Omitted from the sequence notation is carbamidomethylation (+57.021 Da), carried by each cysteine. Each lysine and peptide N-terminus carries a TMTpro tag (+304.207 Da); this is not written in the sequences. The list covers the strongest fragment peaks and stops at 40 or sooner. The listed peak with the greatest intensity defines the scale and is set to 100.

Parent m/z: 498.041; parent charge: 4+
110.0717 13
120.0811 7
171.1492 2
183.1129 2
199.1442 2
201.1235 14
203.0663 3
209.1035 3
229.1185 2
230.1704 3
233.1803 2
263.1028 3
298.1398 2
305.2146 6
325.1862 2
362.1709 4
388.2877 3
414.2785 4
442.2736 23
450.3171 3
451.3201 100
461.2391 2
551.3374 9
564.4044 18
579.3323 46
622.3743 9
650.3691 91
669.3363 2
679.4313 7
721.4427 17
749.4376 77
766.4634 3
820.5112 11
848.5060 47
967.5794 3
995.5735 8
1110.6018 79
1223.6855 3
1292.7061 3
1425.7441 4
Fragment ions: 451.3201 y1 | 564.4044 y2 | 679.4313 y3 | 766.4634 y4 | 442.2736 b1 | 579.3323 b2 | 650.3691 b3 | 749.4376 b4 | 848.5060 b5 | 995.5735 b6 | 1110.6018 b7 | 1223.6855 b8 | 1425.7441 b10 | 1292.7061 b9-H2O | 414.2785 a1 | 551.3374 a2 | 622.3743 a3 | 721.4427 a4 | 820.5112 a5 | 967.5794 a6 | 171.1492 VV-CO internal | 183.1129 LS-H2O internal | 199.1442 VV internal | 201.1235 LS internal | 203.0663 SD internal | 209.1035 HA internal | 229.1185 DL internal | 263.1028 FD internal | 362.1709 VFD internal | 461.2391 VVFD internal | 110.0717 Imm-H | 120.0811 Imm-F | 305.2146 whole tag
What it could be:
* HHAVVFDLSDIK - 0.99
Mods: only the fixed ones
Elemental formula: C79[13C]14H147N19[15N]4O24
Monoisotopic mass: 1988.1340 Da
Protein: Dehydrogenase/reductase SDR family member 7B (DHRS7B, A0A9F2NWD7)
Neutral mass: 1988.135 Da
Order not shown by the fragments: none

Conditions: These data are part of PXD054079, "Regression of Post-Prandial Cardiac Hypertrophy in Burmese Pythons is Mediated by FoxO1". Sample: Python bivittatus. Ventricle lysed in SDS buffer, reduced/alkylated, SP3 digestion with Lys-C/trypsin, TMTpro 16-plex labelling, high-pH reversed-phase fractionation into 12 fractions, nano C18 LC on Q Exactive HF-X, HCD MS2 data-dependent top-15. Sample conditions: material: heart ventricle tissue; mixed: pooled feeding timepoints (TMT multiplex). Cleavage enzyme: trypsin. Measured on Q Exactive HF-X. Fragment m/z values are singly charged equivalents where a charge could be assigned, and as recorded otherwise.